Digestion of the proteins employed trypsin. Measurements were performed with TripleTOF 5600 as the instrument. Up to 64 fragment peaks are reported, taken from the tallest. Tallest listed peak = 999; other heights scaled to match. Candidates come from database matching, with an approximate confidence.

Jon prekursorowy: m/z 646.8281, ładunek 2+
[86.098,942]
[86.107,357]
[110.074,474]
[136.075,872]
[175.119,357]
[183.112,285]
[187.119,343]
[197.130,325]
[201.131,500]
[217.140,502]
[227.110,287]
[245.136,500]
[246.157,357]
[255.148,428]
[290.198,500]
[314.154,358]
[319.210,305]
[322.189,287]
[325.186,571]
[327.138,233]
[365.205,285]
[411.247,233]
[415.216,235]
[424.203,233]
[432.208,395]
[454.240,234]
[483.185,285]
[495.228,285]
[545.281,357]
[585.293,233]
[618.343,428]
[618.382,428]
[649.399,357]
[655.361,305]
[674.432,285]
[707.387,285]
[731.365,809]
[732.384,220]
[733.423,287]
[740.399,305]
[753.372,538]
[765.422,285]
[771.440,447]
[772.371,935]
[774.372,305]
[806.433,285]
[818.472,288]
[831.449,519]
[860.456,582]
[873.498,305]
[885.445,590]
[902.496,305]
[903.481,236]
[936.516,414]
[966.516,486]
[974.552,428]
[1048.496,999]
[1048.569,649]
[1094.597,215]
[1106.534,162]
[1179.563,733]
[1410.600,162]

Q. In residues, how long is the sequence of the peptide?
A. The peptide has 10 residues.

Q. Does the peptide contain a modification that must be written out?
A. Modifications to report: none.

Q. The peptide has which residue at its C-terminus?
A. R = arginine.

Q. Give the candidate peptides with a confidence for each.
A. IMYLSEAYFR 99%

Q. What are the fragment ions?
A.
86.098  L/I immonium
136.075  Y immonium
175.119  y1
217.140  a2
245.136  b2
322.189  y2
495.228  int MYLS
772.371  y6
885.445  y7
1048.496  y8
1179.563  y9

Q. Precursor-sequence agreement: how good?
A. Expected m/z 646.8208; deviation +11.2 ppm.

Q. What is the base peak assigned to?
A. m/z 1048.496 is assigned as y8, that is, the last 8 residues (YLSEAYFR), charge 1+.

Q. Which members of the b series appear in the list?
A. b2.